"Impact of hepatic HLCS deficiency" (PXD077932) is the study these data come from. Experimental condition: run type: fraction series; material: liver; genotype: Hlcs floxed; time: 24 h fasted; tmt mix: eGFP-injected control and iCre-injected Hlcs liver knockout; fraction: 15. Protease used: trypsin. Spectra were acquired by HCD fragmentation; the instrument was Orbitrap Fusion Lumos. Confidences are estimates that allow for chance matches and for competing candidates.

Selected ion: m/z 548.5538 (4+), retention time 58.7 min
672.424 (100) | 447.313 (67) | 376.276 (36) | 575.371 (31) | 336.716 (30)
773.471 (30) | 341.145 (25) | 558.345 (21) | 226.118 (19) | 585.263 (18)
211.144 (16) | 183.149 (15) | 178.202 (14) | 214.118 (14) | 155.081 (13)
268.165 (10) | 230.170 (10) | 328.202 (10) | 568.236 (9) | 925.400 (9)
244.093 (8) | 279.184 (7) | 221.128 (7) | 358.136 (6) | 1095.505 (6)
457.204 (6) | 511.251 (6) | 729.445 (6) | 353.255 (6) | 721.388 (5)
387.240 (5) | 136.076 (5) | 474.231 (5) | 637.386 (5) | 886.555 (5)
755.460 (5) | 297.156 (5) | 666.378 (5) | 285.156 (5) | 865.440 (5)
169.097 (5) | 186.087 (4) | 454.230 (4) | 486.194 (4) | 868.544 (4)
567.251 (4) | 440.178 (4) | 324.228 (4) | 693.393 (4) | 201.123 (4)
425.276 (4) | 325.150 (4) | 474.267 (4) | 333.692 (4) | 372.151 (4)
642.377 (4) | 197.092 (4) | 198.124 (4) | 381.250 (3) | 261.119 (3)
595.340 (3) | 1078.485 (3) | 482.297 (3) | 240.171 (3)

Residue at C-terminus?
Lysine, written K.

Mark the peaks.
376.276 -> y1+ +K[TMT6plex], 447.313 -> y2+ +A, 575.371 -> y3+ +Q, 672.424 -> y4+ +P, 336.716 -> y4++, 773.471 -> y5+ +T, 387.240 -> y5++, 886.555 -> y6+ +I, 214.118 -> b2+ +VN, 285.156 -> b3+ +A, 457.204 -> b5+ +GD, 585.263 -> b6+ +Q, 925.400 -> b10+, 1095.505 -> b12+ +LG, 558.345 -> y3-NH3+, 328.202 -> y4-NH3++, 868.544 -> y6-H2O+, 197.092 -> b2-NH3+, 325.150 -> b4-NH3+, 440.178 -> b5-NH3+, 567.251 -> b6-H2O+, 568.236 -> b6-NH3+, 1078.485 -> b12-NH3+, 155.081 -> PG internal, 183.149 -> PL-CO internal, 186.087 -> NA internal, 198.124 -> QP-CO internal, 211.144 -> PL internal, 226.118 -> QP internal, 244.093 -> DQ internal, 268.165 -> LGP internal, 297.156 -> PQA internal, 324.228 -> PLI internal, 341.145 -> DQP internal, 358.136 -> NAGD internal, 372.151 -> AGDQ internal, 381.250 -> LGPL internal, 425.276 -> PLIT internal, 454.230 -> PGADL internal, 511.251 -> PGADLG internal, 230.170 -> cleaved tag

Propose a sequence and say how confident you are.
1. VNAGDQPGADLGPLITPQAK[TMT6plex] - secure, 99%

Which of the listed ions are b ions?
b2, b3, b5, b6, b10 and b12.